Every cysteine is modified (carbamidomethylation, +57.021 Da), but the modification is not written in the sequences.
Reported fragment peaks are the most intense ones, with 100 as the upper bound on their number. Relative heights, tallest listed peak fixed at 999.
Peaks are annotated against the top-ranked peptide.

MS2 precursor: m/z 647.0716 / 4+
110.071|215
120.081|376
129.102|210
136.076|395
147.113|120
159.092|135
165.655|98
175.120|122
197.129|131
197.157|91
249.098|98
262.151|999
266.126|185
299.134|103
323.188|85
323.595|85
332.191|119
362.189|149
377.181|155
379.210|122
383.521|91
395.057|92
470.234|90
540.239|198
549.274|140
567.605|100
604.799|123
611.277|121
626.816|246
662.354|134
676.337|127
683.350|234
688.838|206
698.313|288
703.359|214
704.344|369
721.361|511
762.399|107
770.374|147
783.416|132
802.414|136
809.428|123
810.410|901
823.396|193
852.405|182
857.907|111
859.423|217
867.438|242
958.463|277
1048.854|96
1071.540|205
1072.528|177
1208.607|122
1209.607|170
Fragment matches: {"y1": 175.120, "y2": 262.151, "y3": 377.181, "y4": 540.239, "y5": 611.277, "y6": 698.313, "y8": 958.463, "y9": 1071.540, "y10": 1208.607, "y10²⁺": 604.799, "y14²⁺": 810.410, "y15²⁺": 867.438, "b2": 266.126, "b3": 379.210, "b6": 721.361, "b7": 852.405, "b2-NH3": 249.098, "b3-NH3": 362.189, "b6-H2O": 703.359, "b6-NH3": 704.344, "NPS internal": 299.134, "PSNLH internal": 549.274, "imm H": 110.071, "imm F": 120.081, "imm Y": 136.076, "y10 M+1": 1209.607}
Top candidate: QHILNDMNPSNLHLFISAYN[+0.9840]SR, near certain
Elemental formula: C113H173N33O35S
Theoretical neutral mass: 2584.2493 Da
Precursor error: +3.1 ppm
Bonds covered: 14 of 21
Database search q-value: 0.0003
Source protein: Protein NDRG1 (Ndrg1, Q62433)
Protein positions: 213-234
Species: Mus musculus
Observed mass: 2584.257 Da

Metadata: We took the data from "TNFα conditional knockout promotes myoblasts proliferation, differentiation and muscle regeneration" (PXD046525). Sample organism: Mus musculus. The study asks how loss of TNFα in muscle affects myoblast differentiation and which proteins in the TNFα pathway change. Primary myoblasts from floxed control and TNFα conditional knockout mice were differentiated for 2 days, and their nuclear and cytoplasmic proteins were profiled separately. Experimental condition: material: primary myoblasts; genotype: floxed control (Tnf flox); time: 2 days differentiation; extract: cytoplasmic protein fraction. Proteolytic enzyme: trypsin. Instrument = Orbitrap Exploris 480; fragmentation = HCD.